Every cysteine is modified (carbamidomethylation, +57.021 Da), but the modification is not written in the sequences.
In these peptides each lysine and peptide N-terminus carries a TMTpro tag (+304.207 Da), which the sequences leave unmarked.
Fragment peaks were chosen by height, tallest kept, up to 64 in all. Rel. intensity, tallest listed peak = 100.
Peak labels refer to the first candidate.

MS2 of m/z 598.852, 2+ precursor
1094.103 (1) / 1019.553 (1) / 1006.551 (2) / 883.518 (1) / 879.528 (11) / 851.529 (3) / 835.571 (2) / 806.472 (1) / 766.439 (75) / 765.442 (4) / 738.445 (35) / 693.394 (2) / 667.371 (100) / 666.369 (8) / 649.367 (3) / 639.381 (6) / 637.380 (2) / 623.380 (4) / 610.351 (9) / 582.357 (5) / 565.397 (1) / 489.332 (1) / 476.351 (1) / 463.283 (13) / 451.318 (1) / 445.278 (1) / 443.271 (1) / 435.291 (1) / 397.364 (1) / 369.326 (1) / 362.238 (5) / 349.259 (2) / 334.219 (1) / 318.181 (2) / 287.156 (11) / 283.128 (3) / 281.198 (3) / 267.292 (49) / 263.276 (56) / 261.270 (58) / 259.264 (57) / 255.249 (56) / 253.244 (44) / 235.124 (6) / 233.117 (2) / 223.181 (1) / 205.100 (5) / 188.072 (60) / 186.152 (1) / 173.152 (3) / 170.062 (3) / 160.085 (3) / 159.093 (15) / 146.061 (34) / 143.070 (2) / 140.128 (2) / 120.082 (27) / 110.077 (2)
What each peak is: y1 +W 205.100, y2 +L 318.181, b1 +G 362.238, b2 +T 463.283, b3 +F 610.351, b4 +G 667.371, b5 +V 766.439, b6 +L 879.528, b2-H2O 445.278, b4-H2O 649.367, a2 435.291, a3 582.357, a4 639.381, a5 738.445, a6 851.529, immonium F 120.082, immonium W 159.093
Proposed peptides:
* GTFGVLLW | very high, 99%
Modifications: only the fixed ones; Chemical formula: C53[13C]7H90N10[15N]2O13; Calculated monoisotopic mass: 1195.6926 Da; Intensity explained: 39%; Bond coverage: 7 of 7; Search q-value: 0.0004; From protein: Glutathione S-transferase theta-2 (LOC100766034, G3HY07); Organism: Cricetulus griseus; Neutral mass: 1195.689 Da; Order not shown by the fragments: none

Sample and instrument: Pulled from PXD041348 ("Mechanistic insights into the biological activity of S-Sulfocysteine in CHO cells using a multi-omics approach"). Sampled organism(s): Cricetulus griseus. Sample details: run type: fraction series; strain: CHO-K1 GS; material: cells; extract: tryptic peptides, high pH reversed-phase fraction; fraction: fraction 4. Digested with trypsin. The mass spectrometer was timsTOF Pro.